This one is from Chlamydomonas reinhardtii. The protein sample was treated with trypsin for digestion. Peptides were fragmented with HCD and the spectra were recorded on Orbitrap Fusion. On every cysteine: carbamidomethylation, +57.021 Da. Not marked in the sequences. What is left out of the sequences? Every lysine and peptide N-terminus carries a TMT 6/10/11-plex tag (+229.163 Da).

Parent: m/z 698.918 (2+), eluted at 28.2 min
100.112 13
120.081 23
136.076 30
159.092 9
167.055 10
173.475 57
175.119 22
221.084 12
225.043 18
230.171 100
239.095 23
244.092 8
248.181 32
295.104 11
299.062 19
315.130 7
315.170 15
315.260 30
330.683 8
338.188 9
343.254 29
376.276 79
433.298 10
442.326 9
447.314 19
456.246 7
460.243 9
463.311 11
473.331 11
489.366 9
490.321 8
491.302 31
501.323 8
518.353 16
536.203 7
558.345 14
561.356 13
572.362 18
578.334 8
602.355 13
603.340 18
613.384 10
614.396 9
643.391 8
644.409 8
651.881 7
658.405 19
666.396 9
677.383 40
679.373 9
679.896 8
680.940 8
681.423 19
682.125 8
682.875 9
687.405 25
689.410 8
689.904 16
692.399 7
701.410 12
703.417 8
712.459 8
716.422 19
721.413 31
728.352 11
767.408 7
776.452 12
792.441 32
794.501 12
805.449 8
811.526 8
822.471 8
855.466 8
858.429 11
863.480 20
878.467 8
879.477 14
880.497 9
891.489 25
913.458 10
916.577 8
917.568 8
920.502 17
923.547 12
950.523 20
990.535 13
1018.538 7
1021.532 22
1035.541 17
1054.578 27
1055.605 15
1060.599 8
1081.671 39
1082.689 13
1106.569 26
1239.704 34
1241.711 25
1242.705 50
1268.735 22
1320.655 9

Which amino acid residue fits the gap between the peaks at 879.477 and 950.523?
The interval measures 71.046 and matches alanine (A), residue mass 71.037.

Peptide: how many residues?
Length: 8 residues.

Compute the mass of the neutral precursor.
The value is 1395.821 Da, the product of (m/z − 1.00728) and 2.

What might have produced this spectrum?
IMELYAAK (almost certain)

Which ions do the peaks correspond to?
376.276 y1 | 447.314 y2 | 518.353 y3 | 681.423 y4 | 794.501 y5 | 923.547 y6 | 1054.578 y7 | 343.254 b1 | 603.340 b3 | 716.422 b4 | 879.477 b5 | 950.523 b6 | 501.323 y3-NH3 | 315.260 a1 | 689.904 prec-H2O^2 | 136.076 imm Y | 230.171 intact tag
Probable second peptide in the scan: LGASYAAGDAVDVWDK, charge 3, m/z 699.37; its peaks: 491.302 y2 | 558.345 b4 | 677.383 y3 | 721.413 b5 | 776.452 y4 | 863.480 b7 | 920.502 b8 | 1106.569 b10